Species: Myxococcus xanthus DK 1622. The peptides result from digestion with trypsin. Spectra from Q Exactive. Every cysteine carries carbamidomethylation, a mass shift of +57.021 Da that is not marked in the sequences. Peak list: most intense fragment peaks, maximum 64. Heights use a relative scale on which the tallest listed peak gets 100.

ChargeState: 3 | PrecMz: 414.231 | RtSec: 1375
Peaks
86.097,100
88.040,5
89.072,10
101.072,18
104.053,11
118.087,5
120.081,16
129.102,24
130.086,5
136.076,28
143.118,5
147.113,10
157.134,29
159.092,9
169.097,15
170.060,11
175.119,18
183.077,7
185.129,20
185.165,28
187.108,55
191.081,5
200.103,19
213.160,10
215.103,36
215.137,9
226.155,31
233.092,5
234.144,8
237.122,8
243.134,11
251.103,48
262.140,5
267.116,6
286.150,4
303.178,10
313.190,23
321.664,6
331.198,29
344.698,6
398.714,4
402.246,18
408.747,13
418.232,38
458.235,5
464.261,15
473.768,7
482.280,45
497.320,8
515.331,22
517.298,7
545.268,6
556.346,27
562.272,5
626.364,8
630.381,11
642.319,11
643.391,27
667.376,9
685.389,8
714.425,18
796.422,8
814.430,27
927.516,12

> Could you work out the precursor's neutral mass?
1239.671 Da; that is (m/z − 1.00728) times 3.

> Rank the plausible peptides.
VDVIEEPKPSK
Est. probability: 99%

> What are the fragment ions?
86.097: L/I immonium, 88.040: D immonium, 129.102: y1-H2O, 130.086: y1-NH3, 147.113: y1, 187.108: a2, 215.103: b2, 234.144: y2, 313.190: y3-H2O, 331.198: y3, 398.714: y7-H2O²⁺, 464.261: y8²⁺, 556.346: y5, 667.376: y6-H2O, 685.389: y6, 796.422: y7-H2O, 814.430: y7, 927.516: y8

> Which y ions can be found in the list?
y1, y2, y3, y5, y6, y7 and y8.

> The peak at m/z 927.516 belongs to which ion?
m/z 927.516 is y8: the last 8 residues (IEEPKPSK), charge 1+.

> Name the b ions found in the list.
b2.